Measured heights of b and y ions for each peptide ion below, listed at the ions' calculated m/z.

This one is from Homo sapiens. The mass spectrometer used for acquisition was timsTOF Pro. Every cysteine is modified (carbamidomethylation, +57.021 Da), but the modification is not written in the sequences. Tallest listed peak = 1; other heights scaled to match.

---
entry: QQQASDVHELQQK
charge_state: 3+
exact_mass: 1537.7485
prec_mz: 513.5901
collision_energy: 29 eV
productMz: [275.171, 385.183, 403.230, 441.246, 498.759, 512.228, 516.314, 542.275, 543.252, 577.794, 632.799, 641.823, 645.357, 782.416, 881.484]
intensity: [0.37, 0.47, 0.35, 0.49, 0.46, 0.41, 0.54, 0.56, 0.39, 1.00, 0.33, 0.63, 0.63, 0.47, 0.36]
label: ["y2", "b3", "y3", "y7++", "y8++", "b9++", "y4", "y9++", "b5", "y10++", "b11++", "y11++", "y5", "y6", "y7"]

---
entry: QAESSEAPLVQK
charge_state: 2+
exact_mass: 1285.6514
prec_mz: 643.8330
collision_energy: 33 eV
productMz: [275.171, 584.377, 655.414, 784.456, 871.488, 958.520, 1087.563, 1158.600]
intensity: [0.74, 0.40, 0.83, 0.85, 1.00, 0.77, 0.78, 0.24]
label: ["y2", "y5", "y6", "y7", "y8", "y9", "y10", "y11"]

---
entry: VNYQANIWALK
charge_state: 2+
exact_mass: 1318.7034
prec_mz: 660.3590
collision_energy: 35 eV
productMz: [260.197, 377.182, 505.241, 517.313, 630.397, 690.321, 744.440, 803.405, 815.477, 943.536, 1106.599, 1220.642]
intensity: [0.24, 0.24, 0.11, 0.44, 0.22, 0.24, 0.16, 0.18, 1.00, 0.37, 0.40, 0.12]
label: ["y2", "b3", "b4", "y4", "y5", "b6", "y6", "b7", "y7", "y8", "y9", "y10"]

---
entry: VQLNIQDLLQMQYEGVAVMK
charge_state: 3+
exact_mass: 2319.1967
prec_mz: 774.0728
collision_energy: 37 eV
productMz: [278.153, 341.218, 448.259, 547.327, 568.345, 578.280, 604.349, 696.404, 733.391, 811.431, 896.455, 924.515, 1024.513, 1037.599, 1155.554, 1283.612]
intensity: [0.59, 1.00, 0.51, 0.40, 0.42, 0.53, 0.74, 0.33, 0.43, 0.36, 0.78, 0.21, 0.80, 0.29, 0.42, 0.31]
label: ["y2", "b3", "y4", "y5", "b5", "y10++", "y6", "b6", "y7", "b7", "y8", "b8", "y9", "b9", "y10", "y11"]

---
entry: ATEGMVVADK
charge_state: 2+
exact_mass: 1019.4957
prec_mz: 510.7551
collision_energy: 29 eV
productMz: [333.177, 359.156, 432.245, 490.197, 531.314, 662.354, 688.333, 719.376, 848.418, 949.466]
intensity: [0.59, 0.67, 0.29, 0.48, 0.38, 0.39, 0.26, 1.00, 0.77, 0.42]
label: ["y3", "b4", "y4", "b5", "y5", "y6", "b7", "y7", "y8", "y9"]

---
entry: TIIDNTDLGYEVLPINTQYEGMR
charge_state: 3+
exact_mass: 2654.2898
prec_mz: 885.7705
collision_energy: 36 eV
productMz: [328.147, 492.223, 557.293, 604.790, 655.287, 658.341, 661.332, 773.368, 856.919, 885.430, 943.473, 998.436, 1106.536, 1111.520, 1208.573, 1235.579, 1321.657, 1334.647]
intensity: [0.35, 0.29, 0.43, 1.00, 0.37, 0.38, 0.31, 0.28, 0.36, 0.24, 0.17, 0.22, 0.26, 0.18, 0.24, 0.32, 0.16, 0.36]
label: ["y5++", "y4", "b5", "y10++", "y5", "b6", "y11++", "b7", "y14++", "y15++", "b9", "y8", "b10", "y9", "y10", "b11", "y11", "b12"]

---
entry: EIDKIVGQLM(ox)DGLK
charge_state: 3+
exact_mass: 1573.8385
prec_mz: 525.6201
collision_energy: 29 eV
productMz: [290.144, 439.226, 545.302, 572.308, 579.281, 666.863, 692.365, 755.430, 820.423, 976.513]
intensity: [0.78, 1.00, 0.40, 0.75, 0.40, 0.59, 0.62, 0.97, 0.94, 0.18]
label: ["y5++", "y8++", "y10++", "b10++", "y5", "y12++", "y6", "b7", "y7", "y9"]

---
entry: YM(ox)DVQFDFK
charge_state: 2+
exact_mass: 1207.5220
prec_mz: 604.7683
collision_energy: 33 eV
productMz: [294.181, 311.106, 409.208, 426.133, 525.201, 556.277, 653.260, 684.335, 783.404, 898.430, 915.355, 1045.466]
intensity: [1.00, 0.37, 0.83, 0.58, 0.67, 0.42, 0.50, 0.77, 0.63, 0.60, 0.87, 0.33]
label: ["y2", "b2", "y3", "b3", "b4", "y4", "b5", "y5", "y6", "y7", "b7", "y8"]

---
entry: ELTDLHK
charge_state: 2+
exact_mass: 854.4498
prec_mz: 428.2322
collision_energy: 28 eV
productMz: [284.172, 397.256, 512.283, 613.330, 726.414]
intensity: [0.94, 0.96, 0.65, 1.00, 0.67]
label: ["y2", "y3", "y4", "y5", "y6"]

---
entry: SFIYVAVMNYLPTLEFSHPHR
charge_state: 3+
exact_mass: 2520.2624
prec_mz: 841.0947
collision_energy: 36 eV
productMz: [348.192, 511.255, 610.324, 610.812, 780.390, 780.429, 805.907, 871.428, 909.433, 911.470, 920.962, 956.480, 1006.015, 1087.546, 1123.564, 1144.088, 1220.617]
intensity: [0.45, 0.16, 0.17, 0.42, 0.53, 0.32, 0.34, 0.28, 0.29, 0.08, 0.33, 1.00, 0.45, 0.23, 0.15, 0.41, 0.31]
label: ["b3", "b4", "b5", "y10++", "y6", "b7", "y13++", "y14++", "y7", "b8", "y15++", "y16++", "y17++", "y18++", "y9", "y19++", "y10"]

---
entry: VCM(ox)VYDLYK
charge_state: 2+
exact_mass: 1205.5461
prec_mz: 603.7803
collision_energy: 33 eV
productMz: [310.176, 407.142, 423.260, 506.210, 538.287, 669.273, 701.350, 784.300, 800.419, 897.384, 947.454, 1107.485]
intensity: [0.57, 0.73, 0.39, 0.31, 1.00, 0.38, 0.62, 0.52, 0.67, 0.81, 0.27, 0.44]
label: ["y2", "b3", "y3", "b4", "y4", "b5", "y5", "b6", "y6", "b7", "y7", "y8"]

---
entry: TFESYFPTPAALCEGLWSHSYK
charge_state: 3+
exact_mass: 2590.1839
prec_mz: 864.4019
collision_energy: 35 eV
productMz: [249.123, 465.198, 628.261, 775.330, 908.938, 977.484, 982.472, 1064.004, 1107.520, 1172.041, 1266.557, 1618.768]
intensity: [0.90, 0.77, 0.73, 0.49, 0.76, 0.56, 0.97, 1.00, 0.80, 0.65, 0.44, 0.41]
label: ["b2", "b4", "b5", "b6", "y16++", "y8", "y17++", "y18++", "y19++", "y20++", "y10", "y14"]